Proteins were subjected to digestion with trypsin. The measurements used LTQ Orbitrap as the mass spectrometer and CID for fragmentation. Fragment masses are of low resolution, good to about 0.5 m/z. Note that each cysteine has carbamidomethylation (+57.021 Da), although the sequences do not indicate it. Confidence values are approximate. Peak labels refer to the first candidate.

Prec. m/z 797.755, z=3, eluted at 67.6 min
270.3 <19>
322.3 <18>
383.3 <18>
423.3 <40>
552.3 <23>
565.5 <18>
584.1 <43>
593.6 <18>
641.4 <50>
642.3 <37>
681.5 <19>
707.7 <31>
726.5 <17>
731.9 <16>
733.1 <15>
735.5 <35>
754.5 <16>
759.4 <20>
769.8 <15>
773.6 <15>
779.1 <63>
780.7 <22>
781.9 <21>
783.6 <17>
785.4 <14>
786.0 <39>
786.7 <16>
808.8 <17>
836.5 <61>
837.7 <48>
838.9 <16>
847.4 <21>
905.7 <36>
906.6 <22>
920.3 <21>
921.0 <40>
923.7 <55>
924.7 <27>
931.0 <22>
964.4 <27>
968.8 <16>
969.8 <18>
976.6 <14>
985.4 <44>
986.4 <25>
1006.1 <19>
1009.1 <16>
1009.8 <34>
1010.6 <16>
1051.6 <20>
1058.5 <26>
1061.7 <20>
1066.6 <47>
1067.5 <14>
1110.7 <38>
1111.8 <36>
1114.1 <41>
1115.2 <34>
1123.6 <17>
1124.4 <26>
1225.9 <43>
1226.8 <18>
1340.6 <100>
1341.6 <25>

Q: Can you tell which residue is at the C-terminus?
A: That is lysine (K).

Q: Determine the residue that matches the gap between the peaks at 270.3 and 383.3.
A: Here the gap is 113.0, a match for leucine or isoleucine (L/I) with its residue mass of 113.1.

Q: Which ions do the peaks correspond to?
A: 270.3 b(2)+; 383.3 b(3)+; 423.3 y(3)+; 552.3 y(4)+; 584.1 b(10)++; 593.6 b(5)+; 641.4 b(11)++; 681.5 y(5)+; 707.7 b(6)+; 836.5 b(7)+; 905.7 b(8)-H2O+ or y(7)-NH3+; 921.0 b(16)++; 923.7 b(8)+; 924.7 b(8)+ iso1; 985.4 b(17)++; 1009.8 y(8)+; 1051.6 b(9)+; 1061.7 y(18)++; 1066.6 b(18)++; 1110.7 y(9)+; 1225.9 y(10)+; 1226.8 y(10)+ iso1; 1340.6 y(11)+; 1341.6 y(11)+ iso1

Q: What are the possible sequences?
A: IRIPLNESKDDTSQIEEYLK
Est. probability: 0.99